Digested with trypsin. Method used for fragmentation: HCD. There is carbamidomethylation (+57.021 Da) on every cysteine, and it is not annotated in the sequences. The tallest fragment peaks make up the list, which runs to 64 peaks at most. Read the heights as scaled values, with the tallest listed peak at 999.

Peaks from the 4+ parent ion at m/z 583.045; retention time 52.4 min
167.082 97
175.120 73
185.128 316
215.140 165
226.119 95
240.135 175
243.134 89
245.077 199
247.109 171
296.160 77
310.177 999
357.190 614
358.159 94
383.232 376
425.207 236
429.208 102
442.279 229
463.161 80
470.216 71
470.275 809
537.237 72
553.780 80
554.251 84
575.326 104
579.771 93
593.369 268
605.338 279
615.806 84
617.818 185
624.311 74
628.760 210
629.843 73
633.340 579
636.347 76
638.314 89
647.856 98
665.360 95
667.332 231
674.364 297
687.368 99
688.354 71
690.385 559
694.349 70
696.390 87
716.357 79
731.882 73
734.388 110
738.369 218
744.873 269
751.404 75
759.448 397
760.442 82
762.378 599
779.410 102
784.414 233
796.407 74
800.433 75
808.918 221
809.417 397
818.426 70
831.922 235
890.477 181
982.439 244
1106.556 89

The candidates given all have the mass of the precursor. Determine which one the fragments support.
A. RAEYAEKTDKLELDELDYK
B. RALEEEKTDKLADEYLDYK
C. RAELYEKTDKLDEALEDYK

C fits best. b and y ions with a match: 6 for A, 3 for B and 18 for C.

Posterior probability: 0.99
Peak annotations:
- y2, 310.177
- y3, 425.207
- y4, 554.251
- y5, 667.332
- y6, 738.369
- y8, 982.439
- b3, 357.190
- b4, 470.275
- b5, 633.340
- b6, 762.378
- b7, 890.477
- b9, 1106.556
- b9++, 553.780
- b10++, 617.818
- b11++, 674.364
- b12++, 731.882
- b13++, 796.407
- b14++, 831.922
- b11-H2O++, 665.360
- a4, 442.279
- a6, 734.388
- int(AL), 185.128
- int(EL-CO), 215.140
- int(EL), 243.134
- int(DE), 245.077